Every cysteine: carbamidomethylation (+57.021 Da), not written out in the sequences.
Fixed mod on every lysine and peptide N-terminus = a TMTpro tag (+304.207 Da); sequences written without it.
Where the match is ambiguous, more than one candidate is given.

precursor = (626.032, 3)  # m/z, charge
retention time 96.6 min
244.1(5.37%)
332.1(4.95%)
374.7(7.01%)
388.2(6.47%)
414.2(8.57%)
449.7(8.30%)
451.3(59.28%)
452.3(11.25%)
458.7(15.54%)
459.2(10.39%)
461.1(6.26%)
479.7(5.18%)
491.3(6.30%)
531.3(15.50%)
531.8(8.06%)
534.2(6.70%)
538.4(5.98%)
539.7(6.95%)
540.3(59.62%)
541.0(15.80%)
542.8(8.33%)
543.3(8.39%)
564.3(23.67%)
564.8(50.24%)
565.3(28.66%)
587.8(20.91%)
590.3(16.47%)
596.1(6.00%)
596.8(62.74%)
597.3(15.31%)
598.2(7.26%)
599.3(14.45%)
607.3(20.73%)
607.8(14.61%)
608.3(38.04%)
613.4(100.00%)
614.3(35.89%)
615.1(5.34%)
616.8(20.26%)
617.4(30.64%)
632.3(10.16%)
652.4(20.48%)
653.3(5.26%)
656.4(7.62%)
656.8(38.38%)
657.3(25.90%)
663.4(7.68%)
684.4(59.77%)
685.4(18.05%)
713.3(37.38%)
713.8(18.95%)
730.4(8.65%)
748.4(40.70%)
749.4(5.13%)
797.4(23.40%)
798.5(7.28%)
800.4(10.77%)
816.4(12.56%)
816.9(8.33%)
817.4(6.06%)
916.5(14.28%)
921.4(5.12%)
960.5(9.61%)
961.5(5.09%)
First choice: SVVGTPAYLAPEVLR
Chance of being right: 99%
PTMs: only the fixed ones | Monoisotopic mass: 1875.0790 Da | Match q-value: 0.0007 | Neutral mass: 1875.074 Da | Order not fixed by the main ion series: S1-V2, G4-T5, P6-A7, P11-R15
Marked peaks: 613.4 = y5 | 684.4 = y6 +A | 797.4 = y7 +L | 960.5 = y8 +Y | 564.8 = y10++ +PA | 491.3 = b2 +SV | 590.3 = b3 +V | 748.4 = b5 +GT | 916.5 = b7 +PA | 458.7 = b7++ | 540.3 = b8++ +Y | 596.8 = b9++ +L | 632.3 = b10++ +A | 730.4 = b5-H2O | 449.7 = b7-H2O++ | 531.3 = b8-H2O++ | 587.8 = b9-H2O++ | 614.3 = y5 M+1 | 685.4 = y6 M+1 | 749.4 = b5 M+1 | 798.5 = y7 M+1 | 961.5 = y8 M+1

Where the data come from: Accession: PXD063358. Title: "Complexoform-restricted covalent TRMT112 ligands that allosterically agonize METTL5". Material from Homo sapiens was analysed. Sample conditions: strain: Ramos; material: cells; extract: streptavidin enrichment of probe-labelled proteins (protein-directed ABPP); method: TMT multiplex, MS3, Orbitrap; multiplexed conditions: DMSO or competitors FWG-1A, FWG-1B, FWG-2A, FWG-2B (50 µM, 3 h) followed by alkyne probes FWG-3A, FWG-3B, FWG-4A, FWG-4B (10 µM, 1 h); fraction: 08. Digest: trypsin. Fragmented using CID. Fragment m/z values are accurate only to about 0.5.